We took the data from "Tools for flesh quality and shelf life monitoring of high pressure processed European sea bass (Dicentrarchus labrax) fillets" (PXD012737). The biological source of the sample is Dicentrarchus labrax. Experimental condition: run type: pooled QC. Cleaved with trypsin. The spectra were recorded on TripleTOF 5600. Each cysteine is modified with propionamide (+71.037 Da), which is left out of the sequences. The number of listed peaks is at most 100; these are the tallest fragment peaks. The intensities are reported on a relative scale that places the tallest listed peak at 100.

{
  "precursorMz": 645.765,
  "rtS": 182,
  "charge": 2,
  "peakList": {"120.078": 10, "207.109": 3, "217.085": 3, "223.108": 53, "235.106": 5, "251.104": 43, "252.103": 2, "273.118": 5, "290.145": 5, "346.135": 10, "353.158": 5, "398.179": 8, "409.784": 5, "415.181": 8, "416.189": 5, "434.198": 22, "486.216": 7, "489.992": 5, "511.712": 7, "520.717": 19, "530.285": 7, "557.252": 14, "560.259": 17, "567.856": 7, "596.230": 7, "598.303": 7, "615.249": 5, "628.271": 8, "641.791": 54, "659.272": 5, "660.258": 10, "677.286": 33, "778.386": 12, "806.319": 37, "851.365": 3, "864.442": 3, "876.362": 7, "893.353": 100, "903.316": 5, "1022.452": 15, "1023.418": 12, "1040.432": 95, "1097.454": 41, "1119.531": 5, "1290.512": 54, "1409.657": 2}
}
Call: SYFSEQDGSDR 99%
Modifications: none
Elemental formula: C53H75N15O23
Monoisotopic mass: 1289.5160 Da
Backbone bonds with an ion: 6 of 10
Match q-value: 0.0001
From protein: Dermatopontin (dpt, A0A8C4NS42)
Residues: 51-61
Residues the ladder does not order: S1-Y2, Q6-D7, G8-S9, D10-R11
What each peak is:
290.145  y2
434.198  y4
677.286  y6
806.319  y7
893.353  y8
1040.432  y9
520.717  y9^2+
251.104  b2
398.179  b3
273.118  y2-NH3
416.189  y4-H2O
659.272  y6-H2O
660.258  y6-NH3
1023.418  y9-NH3
511.712  y9-H2O^2+
596.230  b5-H2O
223.108  a2
235.106  internal-FS
120.078  imm F